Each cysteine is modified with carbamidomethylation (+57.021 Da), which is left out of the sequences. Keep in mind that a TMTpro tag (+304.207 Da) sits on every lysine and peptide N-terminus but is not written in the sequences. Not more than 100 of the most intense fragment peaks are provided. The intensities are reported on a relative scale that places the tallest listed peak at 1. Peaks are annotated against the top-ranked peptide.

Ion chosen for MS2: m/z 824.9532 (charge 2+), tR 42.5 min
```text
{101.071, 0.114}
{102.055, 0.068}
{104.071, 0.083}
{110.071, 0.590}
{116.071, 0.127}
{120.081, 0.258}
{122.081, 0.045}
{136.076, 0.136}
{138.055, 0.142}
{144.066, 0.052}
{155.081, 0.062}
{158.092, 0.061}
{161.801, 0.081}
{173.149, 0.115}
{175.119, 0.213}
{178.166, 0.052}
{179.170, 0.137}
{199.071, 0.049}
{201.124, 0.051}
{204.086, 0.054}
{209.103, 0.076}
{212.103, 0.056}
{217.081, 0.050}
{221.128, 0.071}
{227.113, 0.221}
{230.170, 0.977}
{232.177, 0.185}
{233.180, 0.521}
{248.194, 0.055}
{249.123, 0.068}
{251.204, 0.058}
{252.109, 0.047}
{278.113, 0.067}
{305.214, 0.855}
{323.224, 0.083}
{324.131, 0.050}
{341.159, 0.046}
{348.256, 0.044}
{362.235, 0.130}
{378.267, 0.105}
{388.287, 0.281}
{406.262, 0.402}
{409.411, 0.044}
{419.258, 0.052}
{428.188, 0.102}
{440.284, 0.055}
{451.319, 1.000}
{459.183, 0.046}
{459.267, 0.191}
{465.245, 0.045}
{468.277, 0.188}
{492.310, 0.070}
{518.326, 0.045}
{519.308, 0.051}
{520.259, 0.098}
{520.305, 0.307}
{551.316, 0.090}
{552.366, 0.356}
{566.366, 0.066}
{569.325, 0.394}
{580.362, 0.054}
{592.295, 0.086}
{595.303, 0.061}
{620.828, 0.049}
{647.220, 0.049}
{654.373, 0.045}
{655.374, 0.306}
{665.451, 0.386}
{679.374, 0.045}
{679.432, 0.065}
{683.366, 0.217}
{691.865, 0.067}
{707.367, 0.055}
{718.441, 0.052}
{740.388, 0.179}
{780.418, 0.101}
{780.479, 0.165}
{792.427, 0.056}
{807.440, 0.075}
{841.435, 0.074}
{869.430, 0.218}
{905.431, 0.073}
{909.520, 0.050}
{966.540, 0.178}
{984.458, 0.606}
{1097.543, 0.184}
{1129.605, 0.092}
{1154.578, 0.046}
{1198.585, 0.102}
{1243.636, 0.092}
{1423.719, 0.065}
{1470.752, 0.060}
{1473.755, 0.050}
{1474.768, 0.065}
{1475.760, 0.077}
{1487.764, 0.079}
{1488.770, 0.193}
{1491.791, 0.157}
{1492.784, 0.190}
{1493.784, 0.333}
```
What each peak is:
y1 +K 451.319
y2 +T 552.366
y3 +L 665.451
y4 +D 780.479
y5 +E 909.520
y6 +G 966.540
y7 +Y 1129.605
b1 +T 406.262
b2 +N 520.305
b3 +Y 683.366
b4 +G 740.388
b5 +E 869.430
b6 +D 984.458
b7 +L 1097.543
b8 +T 1198.585
a1 378.267
a2 492.310
a3 655.374
a5 841.435
E immonium 102.055
Y immonium 136.076
whole tag 305.214
Candidate sequences: {"TNYGEDLTK": "confident, 99%"}
Modifications: only the fixed ones; Error: -2.8 ppm; Explained intensity: 40%; Bonds covered: 8 of 8; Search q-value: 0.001; Taxon: Homo sapiens; Observed mass: 1647.892 Da; Order taken from the database: none

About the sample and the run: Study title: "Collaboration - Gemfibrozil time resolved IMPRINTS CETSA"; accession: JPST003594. The sample was taken from Homo sapiens. Experimental condition: strain: PC3; fraction: 7. Protein cleavage by trypsin. Note that the data were acquired on Q Exactive with HCD fragmentation.